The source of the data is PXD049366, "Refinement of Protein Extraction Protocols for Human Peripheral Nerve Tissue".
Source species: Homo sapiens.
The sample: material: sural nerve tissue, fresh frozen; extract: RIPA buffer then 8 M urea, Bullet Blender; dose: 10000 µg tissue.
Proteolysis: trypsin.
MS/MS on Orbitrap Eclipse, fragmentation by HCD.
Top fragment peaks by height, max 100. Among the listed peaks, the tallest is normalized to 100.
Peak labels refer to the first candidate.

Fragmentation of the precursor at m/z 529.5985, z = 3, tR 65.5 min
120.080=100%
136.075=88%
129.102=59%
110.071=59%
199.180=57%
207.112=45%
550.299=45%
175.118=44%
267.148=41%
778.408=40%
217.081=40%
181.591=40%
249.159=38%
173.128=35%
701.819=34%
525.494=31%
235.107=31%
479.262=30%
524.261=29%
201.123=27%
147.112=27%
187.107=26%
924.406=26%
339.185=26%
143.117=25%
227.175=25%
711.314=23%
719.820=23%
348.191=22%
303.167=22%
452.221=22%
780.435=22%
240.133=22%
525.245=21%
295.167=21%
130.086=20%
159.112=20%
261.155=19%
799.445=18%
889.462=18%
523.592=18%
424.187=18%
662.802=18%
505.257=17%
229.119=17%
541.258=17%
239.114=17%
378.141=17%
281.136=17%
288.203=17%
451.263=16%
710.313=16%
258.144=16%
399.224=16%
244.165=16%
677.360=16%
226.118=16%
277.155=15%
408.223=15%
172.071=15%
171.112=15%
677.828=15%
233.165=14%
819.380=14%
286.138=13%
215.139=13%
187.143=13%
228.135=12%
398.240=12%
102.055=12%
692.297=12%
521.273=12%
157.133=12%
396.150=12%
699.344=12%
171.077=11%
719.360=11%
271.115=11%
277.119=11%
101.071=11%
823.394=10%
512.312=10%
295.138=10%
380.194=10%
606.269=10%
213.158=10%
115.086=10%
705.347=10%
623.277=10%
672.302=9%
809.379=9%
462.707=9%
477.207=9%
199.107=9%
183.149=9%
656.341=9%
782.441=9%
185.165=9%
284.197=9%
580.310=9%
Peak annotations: 101.071 imm Q | 102.055 a(1) | 110.071 imm H | 120.080 imm F | 129.102 y(1)-H2O | 130.086 y(1)-NH3 | 147.112 y(1) | 240.133 y(4)++ | 261.155 y(2) | 378.141 b(3)-H2O | 396.150 b(3) | 399.224 internal-VDIA | 408.223 y(3) | 452.221 internal-HVQS | 462.707 b(8)++ | 477.207 b(4)-H2O | 479.262 y(4) | 523.592 precursor-H2O+++ | 550.299 y(5) | 623.277 b(5) | 656.341 y(12)-NH3++ | 692.297 b(6)-H2O | 710.313 b(6) | 778.408 y(7) | 809.379 b(7) | 924.406 b(8)
Proposed peptides:
1. EEHVQSVDIAAFNK | 0.99
Molecular formula: C69H107N19O24
Cleavages seen: 10 of 13
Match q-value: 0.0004
Protein match: Elongation factor 1-delta (EEF1D, P29692)
Position in protein: 267-280
Species: Homo sapiens
Cleavage: one end was not made by the enzyme